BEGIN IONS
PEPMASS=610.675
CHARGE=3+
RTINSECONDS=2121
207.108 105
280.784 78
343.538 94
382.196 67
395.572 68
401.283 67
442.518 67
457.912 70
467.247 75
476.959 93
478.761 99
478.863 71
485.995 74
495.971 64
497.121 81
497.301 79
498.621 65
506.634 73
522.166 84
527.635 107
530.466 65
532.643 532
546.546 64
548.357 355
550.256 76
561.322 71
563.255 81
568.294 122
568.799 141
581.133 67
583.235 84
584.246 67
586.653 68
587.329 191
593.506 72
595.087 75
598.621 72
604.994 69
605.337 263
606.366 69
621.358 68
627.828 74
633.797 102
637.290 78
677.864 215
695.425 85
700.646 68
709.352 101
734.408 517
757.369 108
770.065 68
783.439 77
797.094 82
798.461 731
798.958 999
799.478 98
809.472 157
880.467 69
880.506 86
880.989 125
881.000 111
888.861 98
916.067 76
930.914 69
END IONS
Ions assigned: 401.28 (y3 +LLR), 548.36 (y4 +F), 695.43 (y5 +F), 809.47 (y6 +N), 677.86 (y10 2+), 734.41 (y11 2+ +I), 798.46 (y12 2+ +K), 532.64 (y12 3+), 568.29 (b9 2+), 604.99 (precursor-NH3 3+), 568.80 (b9 2+ M+1), 798.96 (y12 2+ M+1)
Call: AYKIRYPENFFLLR
Chance of being right: 99%
PTMs: none; Calculated mass: 1828.9988 Da; Order taken from the database: A1-Y2, R5-E8, L12-R14

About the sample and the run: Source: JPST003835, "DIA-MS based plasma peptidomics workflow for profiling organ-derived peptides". Organism(s): Mus musculus. Sample conditions: material: cerebellum; extract: endogenous peptide extract. No enzymatic digestion preceded the measurement of these peptides. Acquired on timsTOF HT.